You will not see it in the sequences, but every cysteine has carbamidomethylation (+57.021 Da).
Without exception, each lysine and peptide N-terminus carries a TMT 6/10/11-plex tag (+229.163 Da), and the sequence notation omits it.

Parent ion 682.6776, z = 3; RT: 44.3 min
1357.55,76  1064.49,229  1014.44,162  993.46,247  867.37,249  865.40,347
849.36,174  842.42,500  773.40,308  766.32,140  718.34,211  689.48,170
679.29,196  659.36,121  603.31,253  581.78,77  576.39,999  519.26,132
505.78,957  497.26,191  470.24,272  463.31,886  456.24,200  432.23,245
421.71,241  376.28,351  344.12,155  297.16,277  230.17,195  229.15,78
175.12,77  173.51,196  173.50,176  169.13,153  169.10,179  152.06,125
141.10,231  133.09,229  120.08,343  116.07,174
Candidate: SN[Deamidated]SCSTFNNDILSK [98%]
PTMs: deamidation on N2; Monoisotopic mass: 2045.0141 Da; Matched intensity: 48%; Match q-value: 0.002; Protein: Nuclear receptor coactivator 7 (NCOA7, Q8NI08); Location: 914-927; Measured neutral mass: 2045.011 Da
Marked peaks: 120.08 imm. F, 230.17 intact tag, 344.12 internal NND, 376.28 y1+, 432.23 b2+, 456.24 internal NDIL, 463.31 y2+, 519.26 b3+, 576.39 y3+, 679.29 b4+, 689.48 y4+, 766.32 b5+, 849.36 b6-H2O+, 865.40 y13++, 867.37 b6+, 1014.44 b7+, 1357.55 b10+

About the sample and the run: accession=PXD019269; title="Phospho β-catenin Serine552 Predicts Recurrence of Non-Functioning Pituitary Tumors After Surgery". Source species: Homo sapiens. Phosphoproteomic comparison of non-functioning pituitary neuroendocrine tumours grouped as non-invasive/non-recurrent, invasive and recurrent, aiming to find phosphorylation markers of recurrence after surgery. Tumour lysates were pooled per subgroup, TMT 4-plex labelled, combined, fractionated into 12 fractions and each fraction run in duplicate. Conditions of this sample: material: pituitary tumour tissue; clinical group: non-functioning pituitary tumour; extract: TiO2 phosphopeptide enrichment; tmt channels: non-invasive/non-recurrent (126), invasive (127, 129), recurrent (130); fraction: bRPLC fraction 6. For digestion, trypsin was used. MS2 spectra: HCD, acquired on LTQ Orbitrap.